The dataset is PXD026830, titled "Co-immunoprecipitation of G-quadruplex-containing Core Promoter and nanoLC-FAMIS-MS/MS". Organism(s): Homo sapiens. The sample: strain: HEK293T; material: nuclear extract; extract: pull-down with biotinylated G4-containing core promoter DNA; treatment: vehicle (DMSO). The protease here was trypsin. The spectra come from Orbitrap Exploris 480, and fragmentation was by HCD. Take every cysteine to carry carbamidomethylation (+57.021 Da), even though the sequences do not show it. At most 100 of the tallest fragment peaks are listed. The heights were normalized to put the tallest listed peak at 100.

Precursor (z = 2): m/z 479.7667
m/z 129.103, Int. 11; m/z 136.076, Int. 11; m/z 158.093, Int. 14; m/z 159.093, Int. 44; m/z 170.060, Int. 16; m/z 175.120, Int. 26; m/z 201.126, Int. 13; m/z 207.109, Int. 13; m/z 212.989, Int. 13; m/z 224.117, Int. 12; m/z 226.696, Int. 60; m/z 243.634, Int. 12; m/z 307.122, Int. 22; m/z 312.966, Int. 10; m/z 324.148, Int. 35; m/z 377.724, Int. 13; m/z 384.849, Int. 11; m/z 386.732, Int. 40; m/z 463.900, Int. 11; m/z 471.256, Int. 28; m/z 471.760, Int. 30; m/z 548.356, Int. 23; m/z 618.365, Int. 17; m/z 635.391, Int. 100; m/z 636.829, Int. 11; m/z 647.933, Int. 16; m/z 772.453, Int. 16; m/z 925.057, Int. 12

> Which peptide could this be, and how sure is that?
WHSLFLR
Conf.: almost certain

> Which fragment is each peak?
158.09 [y1-NH3]; 159.09 [imm W]; 175.12 [y1]; 201.13 [int. SL]; 324.15 [b2]; 377.72 [y6-H2O^2+]; 386.73 [y6^2+]; 471.26 [precursor-NH3^2+]; 471.76 [precursor-NH3^2+ iso1]; 548.36 [y4]; 618.37 [y5-NH3]; 635.39 [y5]; 772.45 [y6]

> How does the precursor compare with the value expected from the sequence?
Taking 479.7665 as the calculated m/z, the error equals +0.4 ppm.

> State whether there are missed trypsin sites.
Zero.

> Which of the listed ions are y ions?
y1, y4, y5 and y6.